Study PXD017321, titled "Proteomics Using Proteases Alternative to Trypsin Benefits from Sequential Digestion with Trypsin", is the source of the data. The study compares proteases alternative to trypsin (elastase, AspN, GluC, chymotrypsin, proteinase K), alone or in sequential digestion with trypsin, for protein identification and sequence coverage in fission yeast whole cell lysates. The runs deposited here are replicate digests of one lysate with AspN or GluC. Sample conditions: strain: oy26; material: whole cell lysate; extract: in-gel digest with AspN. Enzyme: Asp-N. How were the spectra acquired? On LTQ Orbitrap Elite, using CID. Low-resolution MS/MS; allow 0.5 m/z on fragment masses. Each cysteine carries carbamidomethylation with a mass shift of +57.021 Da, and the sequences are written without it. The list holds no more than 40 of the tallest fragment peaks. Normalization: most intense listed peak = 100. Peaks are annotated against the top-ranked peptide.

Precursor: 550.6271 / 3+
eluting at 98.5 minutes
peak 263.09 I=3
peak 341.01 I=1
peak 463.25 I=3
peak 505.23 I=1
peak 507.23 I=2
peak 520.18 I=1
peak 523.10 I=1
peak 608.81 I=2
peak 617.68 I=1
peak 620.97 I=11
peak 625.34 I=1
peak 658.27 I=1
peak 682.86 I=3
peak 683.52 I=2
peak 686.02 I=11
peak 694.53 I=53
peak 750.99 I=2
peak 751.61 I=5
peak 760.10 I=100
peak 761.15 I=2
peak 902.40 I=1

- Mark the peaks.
  y2 263.09, y12²⁺ 682.86, b12²⁺ 620.97, b13³⁺ 463.25, b14²⁺ 760.10, b14-H2O²⁺ 750.99, b13²⁺ or y6 694.53

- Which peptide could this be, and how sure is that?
  DGLSLDKARGNLFMI, 99%

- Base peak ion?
  m/z 760.10 = b14²⁺; the first 14 residues (DGLSLDKARGNLFM), charge 2+.

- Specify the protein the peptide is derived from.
  NAD-dependent malic enzyme (mae2, P40375), residues 323 to 337.